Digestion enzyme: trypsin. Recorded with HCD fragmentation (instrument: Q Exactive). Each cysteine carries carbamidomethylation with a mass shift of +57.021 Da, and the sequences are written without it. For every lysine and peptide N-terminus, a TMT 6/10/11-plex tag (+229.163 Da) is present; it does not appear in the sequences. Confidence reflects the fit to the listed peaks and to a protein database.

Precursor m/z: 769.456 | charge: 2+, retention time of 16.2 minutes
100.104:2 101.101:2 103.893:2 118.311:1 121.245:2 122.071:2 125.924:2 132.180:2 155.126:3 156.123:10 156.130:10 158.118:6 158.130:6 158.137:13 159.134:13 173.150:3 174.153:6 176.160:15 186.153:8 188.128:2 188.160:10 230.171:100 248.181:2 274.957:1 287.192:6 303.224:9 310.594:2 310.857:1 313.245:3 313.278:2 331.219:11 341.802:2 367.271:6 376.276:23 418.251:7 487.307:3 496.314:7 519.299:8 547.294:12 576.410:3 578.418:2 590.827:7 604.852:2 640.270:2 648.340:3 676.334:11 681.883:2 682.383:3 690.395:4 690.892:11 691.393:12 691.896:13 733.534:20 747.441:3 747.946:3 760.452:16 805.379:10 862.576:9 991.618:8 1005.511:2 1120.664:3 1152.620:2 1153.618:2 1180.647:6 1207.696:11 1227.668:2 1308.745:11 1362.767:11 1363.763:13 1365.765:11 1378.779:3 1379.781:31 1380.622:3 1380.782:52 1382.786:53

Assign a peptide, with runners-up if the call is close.
TSEEEKK
Est. probability: 99%

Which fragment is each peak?
376.28 = y1+; 733.53 = y2+; 862.58 = y3+; 991.62 = y4+; 496.31 = y4++; 1120.66 = y5+; 1207.70 = y6+; 331.22 = b1+; 418.25 = b2+; 547.29 = b3+; 676.33 = b4+; 805.38 = b5+; 487.31 = y4-H2O++; 303.22 = a1+; 519.30 = a3+; 648.34 = a4+; 760.45 = p-H2O++; 230.17 = tag ion

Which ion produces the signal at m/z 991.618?
Peak m/z 991.618 -> y4+: the last 4 residues (EEKK), charge 1+.

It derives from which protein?
Regulator of microtubule dynamics protein 1 (Rmdn1, Q9DCV4), residues 129 to 135.